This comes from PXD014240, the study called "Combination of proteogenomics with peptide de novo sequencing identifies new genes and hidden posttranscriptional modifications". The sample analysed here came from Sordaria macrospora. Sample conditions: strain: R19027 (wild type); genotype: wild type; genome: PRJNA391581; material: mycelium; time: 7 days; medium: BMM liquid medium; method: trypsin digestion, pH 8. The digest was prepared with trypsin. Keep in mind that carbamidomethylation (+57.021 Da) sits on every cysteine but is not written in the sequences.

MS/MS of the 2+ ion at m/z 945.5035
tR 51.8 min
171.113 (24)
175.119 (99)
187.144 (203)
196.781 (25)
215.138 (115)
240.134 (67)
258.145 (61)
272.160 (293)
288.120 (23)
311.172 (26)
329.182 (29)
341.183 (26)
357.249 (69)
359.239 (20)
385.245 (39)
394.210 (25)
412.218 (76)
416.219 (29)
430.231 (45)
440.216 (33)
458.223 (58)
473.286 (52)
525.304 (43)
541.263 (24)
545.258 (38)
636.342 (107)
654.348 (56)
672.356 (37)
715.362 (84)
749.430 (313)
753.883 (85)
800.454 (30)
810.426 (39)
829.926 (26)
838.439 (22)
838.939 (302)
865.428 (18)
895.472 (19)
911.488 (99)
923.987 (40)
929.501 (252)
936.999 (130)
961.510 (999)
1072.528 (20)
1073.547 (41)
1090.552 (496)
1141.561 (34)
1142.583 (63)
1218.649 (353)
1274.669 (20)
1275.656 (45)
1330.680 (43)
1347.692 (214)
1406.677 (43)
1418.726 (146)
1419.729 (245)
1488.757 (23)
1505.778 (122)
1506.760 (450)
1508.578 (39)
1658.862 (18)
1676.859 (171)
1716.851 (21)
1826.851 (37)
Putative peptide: TIGLSAEKEPDIYNAIR 99%
Mods: none
Calculated monoisotopic mass: 1888.9894 Da
Backbone bonds with an ion: 13 of 16
Neutral mass: 1888.992 Da
Residues the ladder does not order: T1-I2, P10-D11, A15-I16
Matched peaks: y8 961.51, y9 1090.55, y10 1218.65, y6 749.43, b3 272.16, b9 929.50, y12 isotope 1419.73, y11 1347.69, a2 187.14, y12 1418.73, precursor-NH3^2 937.00, y13 1505.78, b2 215.14, y5 636.34, y1 175.12, b9-H2O 911.49, a4 357.25, internal EK-H2O 240.13, internal EK 258.15, internal AEKE 458.22, b7-H2O 654.35, y4 473.29, y11-NH3 1330.68, b6-H2O 525.30, b4 385.25, b7 672.36, b11 1141.56, b8 800.45, internal AEK 329.18, y15-NH3^2 829.93, internal AEK-H2O 311.17, internal IG 171.11, internal SAE 288.12, y15^2 838.44, y3 359.24, y9-H2O 1072.53